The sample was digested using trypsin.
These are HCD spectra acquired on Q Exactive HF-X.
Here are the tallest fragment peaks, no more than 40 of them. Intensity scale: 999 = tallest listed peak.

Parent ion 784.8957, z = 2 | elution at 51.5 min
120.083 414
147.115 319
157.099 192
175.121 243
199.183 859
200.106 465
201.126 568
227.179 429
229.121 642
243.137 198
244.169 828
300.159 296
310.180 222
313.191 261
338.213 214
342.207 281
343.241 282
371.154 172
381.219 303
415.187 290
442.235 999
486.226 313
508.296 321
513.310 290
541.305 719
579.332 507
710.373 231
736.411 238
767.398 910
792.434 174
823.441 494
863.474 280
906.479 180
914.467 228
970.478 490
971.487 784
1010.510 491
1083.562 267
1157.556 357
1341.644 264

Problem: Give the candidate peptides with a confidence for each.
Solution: DLADALM(ox)SGAQVAYK (99%)

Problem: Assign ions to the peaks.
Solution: y1 at 147.115, a2 at 201.126, b2 at 229.121, b3 at 300.159, y2 at 310.180, y3 at 381.219, b4 at 415.187, b5 at 486.226, y7 at 736.411, y8 at 823.441, y9-CH4SO at 906.479, y9 at 970.478, y10 at 1083.562

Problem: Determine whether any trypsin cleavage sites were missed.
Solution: There are none.